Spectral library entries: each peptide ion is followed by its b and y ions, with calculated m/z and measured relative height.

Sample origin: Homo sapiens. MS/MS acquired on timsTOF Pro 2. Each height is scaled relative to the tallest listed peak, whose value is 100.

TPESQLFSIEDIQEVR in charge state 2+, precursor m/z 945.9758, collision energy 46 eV
656.325; 100.0 <b6>
1235.627; 91.4 <y10>
1088.558; 85.5 <y9>
759.400; 70.9 <y6>
328.150; 66.7 <b3>
803.393; 52.7 <b7>
1003.509; 50.0 <b9>
543.241; 49.5 <b5>
274.187; 46.8 <y2>
403.230; 37.1 <y3>
531.289; 35.5 <y4>
888.442; 34.9 <y7>
1132.552; 32.3 <b10>
415.182; 29.0 <b4>
644.373; 27.4 <y5>
890.425; 26.3 <b8>
1692.844; 25.8 <y14>
1617.764; 23.1 <b14>
1563.801; 22.6 <y13>
1360.663; 22.0 <b12>
1476.769; 21.5 <y12>
1247.579; 19.4 <b11>
1348.711; 18.8 <y11>
1001.526; 17.7 <y8>

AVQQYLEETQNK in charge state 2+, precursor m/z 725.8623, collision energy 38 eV
427.230; 100.0 <b4>
703.377; 100.0 <b6>
832.420; 93.2 <b7>
1024.495; 90.4 <y8>
299.171; 87.7 <b3>
619.305; 83.5 <y5>
1280.612; 82.2 <y10>
748.347; 78.1 <y6>
1152.553; 58.9 <y9>
861.431; 38.4 <y7>
590.293; 15.1 <b5>

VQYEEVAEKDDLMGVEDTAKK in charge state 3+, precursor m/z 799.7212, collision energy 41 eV
748.351; 100.0 <b6>
789.888; 90.4 <y14 2+>
1085.515; 89.4 <y19 2+>
391.198; 87.5 <b3>
939.462; 84.6 <y17 2+>
489.750; 83.6 <y9 2+>
520.240; 76.9 <b4>
649.283; 72.1 <b5>
562.320; 63.5 <y5>
874.940; 61.5 <y16 2+>
978.492; 55.8 <y9>
847.452; 54.8 <y8>
653.794; 52.9 <b11 2+>
1003.983; 51.0 <y18 2+>
790.430; 45.2 <y7>
1076.526; 43.3 <b9>
1206.604; 39.4 <y11>
691.362; 38.5 <y6>
1306.580; 30.8 <b11>
1191.553; 10.6 <b10>
825.406; 9.6 <y15 2+>

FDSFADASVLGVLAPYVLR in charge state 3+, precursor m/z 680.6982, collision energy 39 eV
324.197; 100.0 <y5 2+>
930.577; 91.7 <y8>
647.388; 88.7 <y5>
841.336; 62.9 <b8>
940.405; 52.6 <b9>
987.599; 41.2 <y9>
718.425; 24.7 <y6>
831.509; 21.7 <y7>

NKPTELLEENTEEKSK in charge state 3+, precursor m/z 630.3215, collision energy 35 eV
823.910; 100.0 <y14 2+>
925.499; 64.7 <b8>
361.190; 61.8 <y6 2+>
964.458; 60.8 <y8>
835.416; 55.9 <y7>
683.372; 53.9 <b6>
1093.501; 46.1 <y9>
1206.585; 46.1 <y10>
362.240; 41.2 <y3>

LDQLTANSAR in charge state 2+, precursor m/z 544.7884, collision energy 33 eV
619.316; 100.0 <y6>
732.400; 69.6 <y7>
843.421; 29.7 <b8>
447.231; 29.4 <y4>
357.177; 28.9 <b3>
518.268; 24.6 <y5>
975.485; 21.2 <y9>
860.458; 18.8 <y8>
246.156; 14.4 <y2>
470.261; 6.1 <b4>
333.188; 3.9 <y3>

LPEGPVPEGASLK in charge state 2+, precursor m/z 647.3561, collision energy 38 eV
701.383; 100.0 <y7>
1083.568; 84.9 <y11>
397.208; 68.9 <b4>
947.483; 68.1 <b10>
954.525; 62.2 <y10>
475.287; 60.5 <y5>
340.187; 53.8 <b3>
876.446; 53.8 <b9>
593.329; 46.2 <b6>
800.451; 42.8 <y8>
897.504; 40.3 <y9>
1180.621; 38.6 <y12>
494.261; 25.2 <b5>
418.266; 21.9 <y4>
1147.599; 16.8 <b12>
1034.515; 16.0 <b11>

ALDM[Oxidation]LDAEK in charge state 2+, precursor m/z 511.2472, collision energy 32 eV
300.155; 100.0 <b3>
447.191; 78.6 <b4>
837.366; 77.7 <y7>
462.219; 59.8 <y4>
575.304; 55.4 <y5>
675.302; 55.4 <b6>
347.193; 53.6 <y3>
276.155; 48.2 <y2>
722.339; 46.4 <y6>
746.339; 42.8 <b7>
950.450; 42.8 <y8>

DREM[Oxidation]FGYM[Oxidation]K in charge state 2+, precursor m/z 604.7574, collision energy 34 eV
294.148; 100.0 <y2>
752.303; 92.5 <b6>
661.301; 76.6 <y5>
548.213; 66.0 <b4>
695.282; 64.9 <b5>
1062.402; 62.7 <b8>
514.233; 60.6 <y4>
915.367; 55.3 <b7>

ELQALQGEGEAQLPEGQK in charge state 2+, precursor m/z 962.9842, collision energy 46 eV
558.288; 100.0 <y5>
1483.739; 89.9 <y14>
740.394; 76.4 <b7>
555.314; 69.7 <b5>
671.372; 66.3 <y6>
1370.655; 54.0 <y13>
442.230; 48.3 <b4>
1056.532; 25.9 <y10>

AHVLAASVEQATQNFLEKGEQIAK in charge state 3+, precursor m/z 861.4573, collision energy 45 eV
308.172; 100.0 <b3>
508.293; 49.2 <y9 2+>
492.293; 48.2 <b5>
503.769; 45.2 <b10 2+>
749.430; 41.6 <b8>
589.812; 38.6 <b12 2+>
1187.634; 34.5 <y22 2+>
563.330; 30.5 <b6>
650.362; 29.4 <b7>
902.494; 29.4 <y8>
773.452; 23.4 <y7>
1015.578; 22.3 <y9>
878.473; 15.7 <b9>
645.357; 14.7 <y6>
1077.569; 14.7 <b11>
1138.100; 11.2 <y21 2+>

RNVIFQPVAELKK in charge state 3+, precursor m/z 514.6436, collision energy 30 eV
630.372; 100.0 <b5>
784.493; 98.3 <y7>
758.431; 74.2 <b6>
483.304; 65.2 <b4>
588.372; 56.3 <y5>
687.440; 45.8 <y6>
392.750; 42.8 <y7 2+>
275.208; 34.7 <y2>
513.298; 31.3 <b9 2+>
912.551; 28.8 <y8>
517.334; 28.0 <y4>
388.292; 27.1 <y3>
370.220; 22.0 <b3>
1059.620; 19.1 <y9>

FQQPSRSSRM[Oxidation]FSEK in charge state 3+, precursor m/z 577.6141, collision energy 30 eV
728.344; 100.0 <b12 2+>
664.325; 42.8 <y11 2+>
572.282; 41.6 <y9 2+>
728.354; 40.3 <y12 2+>
792.865; 35.9 <b13 2+>
276.134; 29.0 <b2>
615.798; 22.9 <y10 2+>
831.411; 21.6 <b7>

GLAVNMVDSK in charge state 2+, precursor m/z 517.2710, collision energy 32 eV
693.324; 100.0 <y6>
579.281; 97.8 <y5>
448.240; 94.5 <y4>
792.392; 69.2 <y7>
349.172; 59.3 <y3>
242.150; 57.1 <b3>
863.429; 49.4 <y8>
455.261; 28.6 <b5>